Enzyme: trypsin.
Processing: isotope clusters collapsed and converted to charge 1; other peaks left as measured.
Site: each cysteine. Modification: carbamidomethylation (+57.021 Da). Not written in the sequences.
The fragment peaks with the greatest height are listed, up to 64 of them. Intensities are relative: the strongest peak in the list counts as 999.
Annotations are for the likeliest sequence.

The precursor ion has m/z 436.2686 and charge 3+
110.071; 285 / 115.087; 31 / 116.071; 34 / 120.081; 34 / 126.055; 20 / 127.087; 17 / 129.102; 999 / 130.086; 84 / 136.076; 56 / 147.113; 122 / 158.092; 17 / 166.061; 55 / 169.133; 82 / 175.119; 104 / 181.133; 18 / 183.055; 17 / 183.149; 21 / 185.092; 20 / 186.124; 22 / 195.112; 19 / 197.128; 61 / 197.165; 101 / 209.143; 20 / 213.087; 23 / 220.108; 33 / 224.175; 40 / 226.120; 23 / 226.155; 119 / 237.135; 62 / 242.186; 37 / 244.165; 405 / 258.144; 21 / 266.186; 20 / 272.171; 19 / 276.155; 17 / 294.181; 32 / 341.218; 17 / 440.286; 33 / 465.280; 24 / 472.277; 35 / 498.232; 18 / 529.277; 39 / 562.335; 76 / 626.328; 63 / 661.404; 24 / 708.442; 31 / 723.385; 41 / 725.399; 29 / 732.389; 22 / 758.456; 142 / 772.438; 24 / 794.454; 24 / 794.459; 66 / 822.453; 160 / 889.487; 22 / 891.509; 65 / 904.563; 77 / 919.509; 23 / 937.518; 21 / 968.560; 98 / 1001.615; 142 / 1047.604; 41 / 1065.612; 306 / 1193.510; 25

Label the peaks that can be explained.
mz,ion
147.113,y1 +K
244.165,y2 +P
440.286,y4 +PV
772.438,y7 +M[Oxidation]GK
968.560,y9 +PV
1065.612,y10 +P
242.186,b2 +KI
129.102,y1-H2O
130.086,y1-NH3
226.155,y2-H2O
708.442,y7-CH4SO
904.563,y9-CH4SO
1001.615,y10-CH4SO
224.175,b2-H2O
294.181,internal PPV
529.277,internal PVM[Oxidation]GK
626.328,internal PPVM[Oxidation]GK

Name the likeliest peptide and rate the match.
KIPPVM[Oxidation]GKPVPK (0.99)

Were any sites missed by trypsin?
1 in total, after K1.

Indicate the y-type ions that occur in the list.
y1, y2, y4, y7, y9 and y10.

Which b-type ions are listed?
b2.

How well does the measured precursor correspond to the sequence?
Calculated m/z 436.2687 implies an error of -0.2 ppm.